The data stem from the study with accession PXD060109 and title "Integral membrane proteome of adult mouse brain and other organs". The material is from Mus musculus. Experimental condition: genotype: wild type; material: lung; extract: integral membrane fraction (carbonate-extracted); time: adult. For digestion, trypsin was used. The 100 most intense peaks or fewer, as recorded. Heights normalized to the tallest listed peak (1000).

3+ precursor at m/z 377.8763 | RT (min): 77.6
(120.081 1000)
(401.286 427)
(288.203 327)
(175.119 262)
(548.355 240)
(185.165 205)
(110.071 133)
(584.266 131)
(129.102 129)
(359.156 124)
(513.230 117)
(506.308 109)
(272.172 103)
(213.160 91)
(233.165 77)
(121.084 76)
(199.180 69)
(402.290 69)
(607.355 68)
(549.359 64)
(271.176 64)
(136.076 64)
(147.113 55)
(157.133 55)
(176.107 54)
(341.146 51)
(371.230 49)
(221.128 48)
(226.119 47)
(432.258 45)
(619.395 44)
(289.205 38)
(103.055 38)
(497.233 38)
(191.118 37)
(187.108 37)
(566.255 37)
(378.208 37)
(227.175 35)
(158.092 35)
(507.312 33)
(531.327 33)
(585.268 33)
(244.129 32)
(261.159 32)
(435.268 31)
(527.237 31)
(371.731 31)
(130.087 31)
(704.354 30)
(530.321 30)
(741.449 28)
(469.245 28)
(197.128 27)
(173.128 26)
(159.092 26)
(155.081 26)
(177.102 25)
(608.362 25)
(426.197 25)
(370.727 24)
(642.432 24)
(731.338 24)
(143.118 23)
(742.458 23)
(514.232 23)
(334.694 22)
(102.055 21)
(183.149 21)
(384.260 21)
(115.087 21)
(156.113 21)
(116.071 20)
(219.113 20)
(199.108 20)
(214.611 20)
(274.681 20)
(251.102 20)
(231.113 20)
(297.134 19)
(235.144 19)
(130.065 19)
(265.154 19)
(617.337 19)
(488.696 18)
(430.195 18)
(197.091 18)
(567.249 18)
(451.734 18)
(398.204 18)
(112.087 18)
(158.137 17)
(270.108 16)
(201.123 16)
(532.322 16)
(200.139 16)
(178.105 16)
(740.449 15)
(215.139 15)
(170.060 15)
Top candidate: DKDPGAFLIR (prob. 98%)
Modified residues: none
Precursor mass error: -1.2 ppm
Explained intensity: 61%
Backbone bonds with an ion: 7 of 9
Protein: Tensin-2 (Tns2, Q8CGB6)
Residues whose order the peaks leave open: D1-K2, P4-G5
Assignments: 112.09 imm R-NH3 | 120.08 imm F | 121.08 imm F iso1 | 155.08 int. PG | 158.09 y1-NH3 | 175.12 y1 | 191.12 int. AF-CO | 199.18 int. LI-CO | 219.11 int. AF | 226.12 b2-H2O | 227.18 int. LI | 233.17 int. FL-CO | 244.13 b2 | 261.16 int. FL | 270.11 int. DPG | 271.18 y2-NH3 | 274.68 y4++ | 288.20 y2 | 289.21 y2 iso1 | 341.15 b3-H2O | 359.16 b3 | 384.26 y3-NH3 | 398.20 int. KDPG | 401.29 y3 | 402.29 y3 iso1 | 513.23 b5 | 514.23 b5 iso1 | 531.33 y4-NH3 | 548.36 y4 | 549.36 y4 iso1 | 566.26 b6-H2O | 584.27 b6 | 585.27 b6 iso1 | 619.40 y5 | 731.34 b7